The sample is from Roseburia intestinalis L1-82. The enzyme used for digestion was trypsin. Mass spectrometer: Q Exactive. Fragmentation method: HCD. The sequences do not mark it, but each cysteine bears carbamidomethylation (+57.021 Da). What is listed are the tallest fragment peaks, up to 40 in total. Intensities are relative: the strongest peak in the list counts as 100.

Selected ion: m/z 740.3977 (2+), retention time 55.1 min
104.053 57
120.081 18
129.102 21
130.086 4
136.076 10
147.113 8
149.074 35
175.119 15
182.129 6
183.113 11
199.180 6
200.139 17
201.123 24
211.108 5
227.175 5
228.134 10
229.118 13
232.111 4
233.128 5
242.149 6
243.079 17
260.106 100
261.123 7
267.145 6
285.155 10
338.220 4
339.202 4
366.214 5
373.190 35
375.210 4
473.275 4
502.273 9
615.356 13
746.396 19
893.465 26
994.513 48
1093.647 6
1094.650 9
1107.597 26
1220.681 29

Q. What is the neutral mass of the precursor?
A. 1478.781 Da, obtained as 2 × (m/z − 1.00728).

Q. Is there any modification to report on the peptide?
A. No.

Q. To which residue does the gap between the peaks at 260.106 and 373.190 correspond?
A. Here the gap is 113.084, a match for leucine or isoleucine (L/I) with its residue mass of 113.084.

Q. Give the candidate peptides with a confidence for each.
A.
1. MQLLTFMLNNVR: 99%

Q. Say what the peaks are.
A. 104.05 [imm(M)] | 120.08 [imm(F)] | 175.12 [y1] | 199.18 [internal-LL-CO] | 200.14 [internal-LN-CO] | 227.18 [internal-LL] | 228.13 [internal-LN] | 232.11 [a2] | 242.15 [internal-QL] | 243.08 [b2-NH3] | 260.11 [b2] | 373.19 [b3] | 502.27 [y4] | 615.36 [y5] | 746.40 [y6] | 893.47 [y7] | 994.51 [y8] | 1107.60 [y9] | 1220.68 [y10]